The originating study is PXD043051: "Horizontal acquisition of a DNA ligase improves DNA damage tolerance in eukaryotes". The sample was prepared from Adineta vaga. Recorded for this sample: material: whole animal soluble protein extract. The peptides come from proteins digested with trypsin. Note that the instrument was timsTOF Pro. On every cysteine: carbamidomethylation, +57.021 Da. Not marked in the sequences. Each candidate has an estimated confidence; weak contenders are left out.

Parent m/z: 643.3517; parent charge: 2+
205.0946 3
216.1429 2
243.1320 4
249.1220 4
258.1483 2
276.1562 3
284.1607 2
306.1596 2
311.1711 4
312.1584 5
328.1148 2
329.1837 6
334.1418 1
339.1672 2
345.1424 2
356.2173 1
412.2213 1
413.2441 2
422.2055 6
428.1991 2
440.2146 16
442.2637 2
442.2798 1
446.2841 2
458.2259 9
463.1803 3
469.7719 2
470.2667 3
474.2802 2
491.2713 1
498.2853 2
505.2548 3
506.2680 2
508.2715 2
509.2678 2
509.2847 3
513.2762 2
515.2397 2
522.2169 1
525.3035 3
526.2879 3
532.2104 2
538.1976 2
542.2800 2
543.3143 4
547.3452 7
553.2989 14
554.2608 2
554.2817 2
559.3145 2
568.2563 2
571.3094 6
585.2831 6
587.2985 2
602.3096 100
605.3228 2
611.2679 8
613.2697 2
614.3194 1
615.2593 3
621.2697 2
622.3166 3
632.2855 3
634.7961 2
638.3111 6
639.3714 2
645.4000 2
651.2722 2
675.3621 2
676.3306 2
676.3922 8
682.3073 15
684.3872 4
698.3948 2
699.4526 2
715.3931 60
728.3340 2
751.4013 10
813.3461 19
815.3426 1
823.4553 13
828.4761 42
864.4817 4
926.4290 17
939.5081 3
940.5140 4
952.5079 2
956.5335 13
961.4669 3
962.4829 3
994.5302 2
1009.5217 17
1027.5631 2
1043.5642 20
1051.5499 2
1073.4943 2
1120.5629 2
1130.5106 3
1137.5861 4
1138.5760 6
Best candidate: ELSQILPQAMR
Assignment confidence: 0.99
Molecular formula: C55H96N16O17S | Calculated mass: 1284.6860 Da | Precursor mass error: +2.2 ppm | Share of listed intensity explained: 55% | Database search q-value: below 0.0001 | Measured neutral mass: 1284.689 Da
Peaks accounted for:
- 306.1596: y(2)
- 505.2548: y(4)
- 602.3096: y(5)
- 715.3931: y(6)
- 828.4761: y(7)
- 956.5335: y(8)
- 1043.5642: y(9)
- 243.1320: b(2)
- 458.2259: b(4)
- 571.3094: b(5)
- 684.3872: b(6)
- 585.2831: y(5)-NH3
- 939.5081: y(8)-NH3
- 513.2762: y(9)-H2O++
- 312.1584: b(3)-H2O
- 440.2146: b(4)-H2O
- 553.2989: b(5)-H2O
- 554.2817: b(5)-NH3
- 543.3143: a(5)
- 311.1711: internal LSQ-H2O
- 329.1837: internal LSQ
- 428.1991: internal PQAM
- 442.2637: internal LSQI